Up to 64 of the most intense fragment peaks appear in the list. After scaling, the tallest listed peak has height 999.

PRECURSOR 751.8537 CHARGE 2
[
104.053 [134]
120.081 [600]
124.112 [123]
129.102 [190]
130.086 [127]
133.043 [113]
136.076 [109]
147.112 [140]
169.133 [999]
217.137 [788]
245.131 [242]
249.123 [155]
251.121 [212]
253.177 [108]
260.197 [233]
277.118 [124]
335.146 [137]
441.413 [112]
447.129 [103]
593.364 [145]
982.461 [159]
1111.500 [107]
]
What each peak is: y1 at 147.112 | y2 at 260.197 | y5 at 593.364 | y8 at 982.461 | y9 at 1111.500 | b2 at 245.131 | y1-18 at 129.102 | y1-17 at 130.086 | a2 at 217.137 | int FE-28 at 249.123 | int FE at 277.118 | int C[Carbamidomethyl]NDG at 447.129 | M immonium at 104.053 | F immonium at 120.081 | C(cam) immonium at 133.043 | Y immonium at 136.076
Candidate: IMFEC[Carbamidomethyl]NDGYILK (99%)
Molecular formula: C67H103N15O20S2 | Error: -1.1 ppm | Explained intensity: 67% | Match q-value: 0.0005

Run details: The sample under study is from Rattus norvegicus. Recorded for this sample: method: nanoLC-MS/MS, data-dependent acquisition, label-free. Proteolysis was carried out with trypsin.